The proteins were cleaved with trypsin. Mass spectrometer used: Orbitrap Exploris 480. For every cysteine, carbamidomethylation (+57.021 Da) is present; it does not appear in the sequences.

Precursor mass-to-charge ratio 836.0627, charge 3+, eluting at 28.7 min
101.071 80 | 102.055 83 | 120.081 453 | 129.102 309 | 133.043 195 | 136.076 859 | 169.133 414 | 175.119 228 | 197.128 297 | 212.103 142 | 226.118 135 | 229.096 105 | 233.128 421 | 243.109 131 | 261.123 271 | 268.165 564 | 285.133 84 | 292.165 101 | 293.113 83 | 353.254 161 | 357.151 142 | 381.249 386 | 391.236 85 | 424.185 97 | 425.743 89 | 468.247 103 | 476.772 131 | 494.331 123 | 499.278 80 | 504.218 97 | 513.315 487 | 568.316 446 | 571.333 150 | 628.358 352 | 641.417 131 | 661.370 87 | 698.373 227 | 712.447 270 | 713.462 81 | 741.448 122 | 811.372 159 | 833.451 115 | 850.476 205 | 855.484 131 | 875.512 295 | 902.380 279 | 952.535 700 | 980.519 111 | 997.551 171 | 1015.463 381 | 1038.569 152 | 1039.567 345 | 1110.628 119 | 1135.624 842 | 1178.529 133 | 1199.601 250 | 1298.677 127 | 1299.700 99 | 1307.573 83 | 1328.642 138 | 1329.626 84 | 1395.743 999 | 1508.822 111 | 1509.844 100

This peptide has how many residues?
Residue count: 20.

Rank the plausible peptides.
HFIQDTCLYECSPNLGPWIR
Est. probability: 0.99

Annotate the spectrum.
101.071 immonium Q, 102.055 immonium E, 120.081 immonium F, 133.043 immonium C(cam), 136.076 immonium Y, 175.119 y1+, 268.165 internal LGP, 285.133 b2+, 476.772 y8++, 571.333 y4+, 628.358 y5+, 741.448 y6+, 855.484 y7+, 902.380 b7+, 952.535 y8+, 1015.463 b8+, 1039.567 y9+, 1178.529 b9+, 1199.601 y10+, 1307.573 b10+, 1328.642 y11+